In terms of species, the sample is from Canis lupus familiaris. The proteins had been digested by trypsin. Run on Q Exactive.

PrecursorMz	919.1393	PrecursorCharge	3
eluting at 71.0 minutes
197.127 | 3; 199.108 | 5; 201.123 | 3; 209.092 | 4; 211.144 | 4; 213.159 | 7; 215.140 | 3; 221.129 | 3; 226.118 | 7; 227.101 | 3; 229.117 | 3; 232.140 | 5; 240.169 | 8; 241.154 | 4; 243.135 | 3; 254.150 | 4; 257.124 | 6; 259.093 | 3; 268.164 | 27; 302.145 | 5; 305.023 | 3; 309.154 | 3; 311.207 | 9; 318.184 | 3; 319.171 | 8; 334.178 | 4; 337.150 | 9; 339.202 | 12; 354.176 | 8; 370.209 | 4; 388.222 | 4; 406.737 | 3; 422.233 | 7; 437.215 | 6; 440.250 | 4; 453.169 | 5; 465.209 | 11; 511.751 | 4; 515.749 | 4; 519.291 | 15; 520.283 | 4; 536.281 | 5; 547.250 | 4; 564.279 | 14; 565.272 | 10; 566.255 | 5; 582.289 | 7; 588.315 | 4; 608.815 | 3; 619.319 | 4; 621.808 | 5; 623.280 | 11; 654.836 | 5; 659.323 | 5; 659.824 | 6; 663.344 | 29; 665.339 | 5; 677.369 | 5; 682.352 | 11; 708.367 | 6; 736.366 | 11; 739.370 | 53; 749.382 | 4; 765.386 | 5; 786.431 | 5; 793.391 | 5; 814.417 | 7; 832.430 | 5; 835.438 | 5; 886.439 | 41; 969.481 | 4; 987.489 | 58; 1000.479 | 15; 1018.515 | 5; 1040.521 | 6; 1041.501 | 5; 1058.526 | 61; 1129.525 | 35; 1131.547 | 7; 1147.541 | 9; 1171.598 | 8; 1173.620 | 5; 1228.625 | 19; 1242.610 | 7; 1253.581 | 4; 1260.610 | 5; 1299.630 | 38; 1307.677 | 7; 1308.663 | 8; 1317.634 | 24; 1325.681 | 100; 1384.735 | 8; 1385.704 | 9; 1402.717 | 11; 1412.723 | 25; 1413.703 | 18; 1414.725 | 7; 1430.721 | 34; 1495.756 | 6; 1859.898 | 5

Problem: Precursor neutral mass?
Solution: Result 2754.396 Da; calc: (m/z − 1.00728) × 3.

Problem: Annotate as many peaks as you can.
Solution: y13 1325.68 | y10 1058.53 | y9 987.49 | y7 739.37 | y8 886.44 | b12-H2O 1299.63 | b10-H2O 1129.53 | b13 1430.72 | y13^2 663.34 | internal-GLP 268.16 | b13-H2O 1412.72 | b12 1317.63 | y12 1228.63 | b13-NH3 1413.70 | b9-H2O 1000.48 | y5 519.29 | b5-H2O 564.28 | internal-PGLA 339.20 | b4-H2O 465.21 | y6 682.35 | b10 1147.54 | b3-H2O 337.15 | y3 319.17 | internal-PQQ 354.18 | y11 1171.60 | y13-NH3 1308.66 | internal-VI 213.16 | b5 582.29 | b7-H2O 814.42 | internal-PQ 226.12 | b11-H2O 1242.61 | y13-H2O 1307.68 | y10-H2O 1040.52 | internal-IHGE 437.22 | b12^2 M+1 659.82 | internal-QQ 257.12 | y10-NH3 1041.50 | y3-NH3 302.15 | a2 199.11 | y2 232.14 | y13-NH3^2 654.84 | b11-H2O^2 621.81 | internal-HGEE 453.17 | b12^2 659.32 | b7 832.43 | b6-H2O 677.37 | b11 1260.61 | internal-PGLAT 440.25 | y9-H2O 969.48 | b2-H2O 209.09 | internal-LP 211.14 | internal-SL 201.12 | internal-EE 259.09 | internal-EL-CO 215.14 | internal-EL 243.14 | b2 227.10

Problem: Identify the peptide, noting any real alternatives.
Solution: EPQQVIHGEELGLPGLATFGYSLSGR
Match confidence: 0.99

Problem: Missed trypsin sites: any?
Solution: No site was missed.

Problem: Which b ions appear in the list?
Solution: b2, b5, b7, b10, b11, b12 and b13.

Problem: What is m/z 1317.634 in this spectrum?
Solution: Assignment for m/z 1317.634: b12, i.e. the first 12 residues (EPQQVIHGEELG), charge 1+.